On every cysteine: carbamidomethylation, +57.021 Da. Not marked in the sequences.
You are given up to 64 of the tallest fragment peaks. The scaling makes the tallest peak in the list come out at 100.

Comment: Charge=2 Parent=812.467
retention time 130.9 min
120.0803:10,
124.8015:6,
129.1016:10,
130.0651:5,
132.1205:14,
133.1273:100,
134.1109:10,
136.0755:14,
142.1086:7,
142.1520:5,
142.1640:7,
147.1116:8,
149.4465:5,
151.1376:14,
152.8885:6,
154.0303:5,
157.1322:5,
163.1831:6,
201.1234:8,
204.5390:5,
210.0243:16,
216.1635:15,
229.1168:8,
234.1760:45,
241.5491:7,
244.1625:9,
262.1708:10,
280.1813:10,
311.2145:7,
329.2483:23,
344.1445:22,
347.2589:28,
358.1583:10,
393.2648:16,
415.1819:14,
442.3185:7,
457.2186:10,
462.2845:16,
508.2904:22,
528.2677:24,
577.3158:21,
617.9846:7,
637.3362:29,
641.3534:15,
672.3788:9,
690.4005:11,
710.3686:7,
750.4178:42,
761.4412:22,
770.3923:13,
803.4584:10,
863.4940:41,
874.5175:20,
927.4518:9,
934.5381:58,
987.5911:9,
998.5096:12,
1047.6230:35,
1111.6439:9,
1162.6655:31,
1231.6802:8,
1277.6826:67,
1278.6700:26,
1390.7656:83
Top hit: TK[+4.0251]LDDLALLEDLEK[+4.0251]
Chance of being right: 99%
Modifications: a SILAC label on K2 and a SILAC label on K14
Formula: C71H114[2H]8N16O26
Calculated monoisotopic mass: 1622.9218 Da
Matched intensity: 75%
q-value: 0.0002
Protein: Serine/threonine-protein kinase PRP4 homolog (PRP4K, Q13523)
Location: 98-111
Stretches of unproven order: T1-K2
Labelled peaks:
- 151.1376: y1
- 280.1813: y2
- 393.2648: y3
- 508.2904: y4
- 637.3362: y5
- 750.4178: y6
- 863.4940: y7
- 934.5381: y8
- 1047.6230: y9
- 1162.6655: y10
- 1277.6826: y11
- 1390.7656: y12
- 234.1760: b2
- 347.2589: b3
- 462.2845: b4
- 577.3158: b5
- 690.4005: b6
- 761.4412: b7
- 874.5175: b8
- 987.5911: b9
- 1231.6802: b11
- 133.1273: y1-H2O
- 134.1109: y1-NH3
- 262.1708: y2-H2O
- 216.1635: b2-H2O
- 329.2483: b3-H2O
- 672.3788: b6-H2O
- 803.4584: precursor-H2O(2+)
- 201.1234: int(LD-CO)
- 229.1168: int(LD)
- 344.1445: int(LDD)
- 358.1583: int(LED)
- 415.1819: int(DDLA)

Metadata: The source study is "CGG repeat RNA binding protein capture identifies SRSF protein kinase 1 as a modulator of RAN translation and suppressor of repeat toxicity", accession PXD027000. In terms of species, the sample is from Homo sapiens. The sample: strain: HEK293T; material: cells; extract: FLAG pull-down of PP7-tagged RNA. Proteins were cut into peptides with trypsin. Fragment spectra were generated by HCD and measured on Orbitrap Fusion.